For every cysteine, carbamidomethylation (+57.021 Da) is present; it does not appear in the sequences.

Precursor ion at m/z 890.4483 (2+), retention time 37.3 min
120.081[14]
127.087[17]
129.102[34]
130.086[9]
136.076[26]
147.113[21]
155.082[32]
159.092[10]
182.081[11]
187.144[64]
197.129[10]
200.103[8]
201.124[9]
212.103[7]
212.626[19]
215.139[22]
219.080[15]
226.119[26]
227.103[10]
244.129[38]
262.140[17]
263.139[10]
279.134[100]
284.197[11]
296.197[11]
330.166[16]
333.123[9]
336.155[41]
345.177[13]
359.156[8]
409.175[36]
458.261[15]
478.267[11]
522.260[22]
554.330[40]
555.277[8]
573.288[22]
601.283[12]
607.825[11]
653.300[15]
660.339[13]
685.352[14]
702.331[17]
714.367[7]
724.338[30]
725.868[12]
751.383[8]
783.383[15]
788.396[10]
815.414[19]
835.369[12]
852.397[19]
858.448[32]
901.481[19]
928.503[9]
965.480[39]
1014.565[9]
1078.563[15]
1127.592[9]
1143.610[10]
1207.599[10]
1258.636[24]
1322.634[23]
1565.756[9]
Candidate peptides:
1. TIDKDEILQAMIM(+15.99)DK (very high, 99%)
PTMs: oxidation on M13
Elemental formula: C75H130N18O27S2
Calculated mass: 1778.8794 Da
Intensity explained: 61%
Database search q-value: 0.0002
Observed mass: 1778.882 Da
Specificity: one end was not made by the enzyme
Interpreted peaks: y1-H2O+ at 129.102, y1-NH3+ at 130.086, y1+ at 147.113, a2+ at 187.144, b2-H2O+ at 197.129, int(QA) at 200.103, b2+ at 215.139, y2-H2O+ at 244.129, y2+ at 262.140, b3+ at 330.166, y3-CH4SO+ at 345.177, int(DKD) at 359.156, y3+ at 409.175, b4+ at 458.261, y4+ at 522.260, b5-H2O+ at 555.277, b5+ at 573.288, y5+ at 653.300, y6-CH4SO+ at 660.339, b6+ at 702.331, y6+ at 724.338, y12++ at 725.868, y13-CH4SO++ at 751.383, y13++ at 783.383, y7-CH4SO+ at 788.396, b7+ at 815.414, y7-NH3+ at 835.369, y7+ at 852.397, prec-CH4SO++ at 858.448, y8-CH4SO+ at 901.481, b8+ at 928.503, y8+ at 965.480, y9-CH4SO+ at 1014.565, y9+ at 1078.563, b10+ at 1127.592, y10-CH4SO+ at 1143.610, y10+ at 1207.599, b11+ at 1258.636, y11+ at 1322.634, y13+ at 1565.756

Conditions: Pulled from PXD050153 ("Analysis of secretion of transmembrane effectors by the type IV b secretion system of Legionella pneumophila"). The material is from Legionella pneumophila. Digestion: trypsin. How were the spectra acquired? On Q Exactive, using HCD.